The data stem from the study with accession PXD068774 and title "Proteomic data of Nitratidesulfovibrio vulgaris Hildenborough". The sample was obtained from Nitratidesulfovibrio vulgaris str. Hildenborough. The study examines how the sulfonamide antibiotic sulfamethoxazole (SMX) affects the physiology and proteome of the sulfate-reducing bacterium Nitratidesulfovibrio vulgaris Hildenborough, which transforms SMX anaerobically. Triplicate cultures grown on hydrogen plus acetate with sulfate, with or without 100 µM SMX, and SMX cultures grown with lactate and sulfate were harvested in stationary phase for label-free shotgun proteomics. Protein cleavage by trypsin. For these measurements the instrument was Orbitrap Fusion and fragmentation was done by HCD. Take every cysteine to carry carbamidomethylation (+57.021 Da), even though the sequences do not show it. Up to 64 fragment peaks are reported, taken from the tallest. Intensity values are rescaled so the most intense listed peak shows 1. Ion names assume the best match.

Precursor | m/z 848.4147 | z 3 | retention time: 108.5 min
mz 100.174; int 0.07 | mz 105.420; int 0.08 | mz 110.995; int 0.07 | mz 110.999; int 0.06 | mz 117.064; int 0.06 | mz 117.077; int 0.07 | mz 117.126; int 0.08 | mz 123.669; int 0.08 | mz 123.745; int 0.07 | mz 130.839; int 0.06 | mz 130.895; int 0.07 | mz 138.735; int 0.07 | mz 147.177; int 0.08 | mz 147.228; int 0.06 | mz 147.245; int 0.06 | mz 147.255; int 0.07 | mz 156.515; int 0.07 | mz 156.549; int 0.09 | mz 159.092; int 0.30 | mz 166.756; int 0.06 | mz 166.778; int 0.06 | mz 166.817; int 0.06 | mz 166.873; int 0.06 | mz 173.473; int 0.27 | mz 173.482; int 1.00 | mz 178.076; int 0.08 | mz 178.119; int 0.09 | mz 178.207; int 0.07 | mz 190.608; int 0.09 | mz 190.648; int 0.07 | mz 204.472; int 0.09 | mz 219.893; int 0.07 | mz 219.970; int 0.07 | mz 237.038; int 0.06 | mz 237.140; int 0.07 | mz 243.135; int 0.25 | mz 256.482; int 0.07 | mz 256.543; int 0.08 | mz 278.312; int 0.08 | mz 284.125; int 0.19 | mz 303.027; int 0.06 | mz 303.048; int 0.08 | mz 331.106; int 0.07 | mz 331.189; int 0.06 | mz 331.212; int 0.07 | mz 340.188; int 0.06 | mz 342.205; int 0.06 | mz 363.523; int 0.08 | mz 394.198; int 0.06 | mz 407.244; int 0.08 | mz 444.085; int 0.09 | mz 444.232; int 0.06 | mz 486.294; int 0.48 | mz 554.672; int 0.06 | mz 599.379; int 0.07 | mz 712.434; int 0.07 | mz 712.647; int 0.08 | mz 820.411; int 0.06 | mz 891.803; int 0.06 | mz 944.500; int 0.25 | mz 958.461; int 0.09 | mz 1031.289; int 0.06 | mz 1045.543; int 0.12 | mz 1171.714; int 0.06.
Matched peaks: 159.092 -> Imm-W; 243.135 -> b2; 284.125 -> int DAP; 340.188 -> int ELP; 342.205 -> b3; 486.294 -> y4; 599.379 -> y5; 944.500 -> y8; 958.461 -> b9; 1045.543 -> y9
Call: LEVMDLADAPADAWTSEELPELK
ID confidence: good, 90%
Modified residues: none; Elemental formula: C112H175N25O40S; Cleavages seen: 7 of 22; Protein: Isoleucine--tRNA ligase (ileS, Q72AR5); Residues: 873-895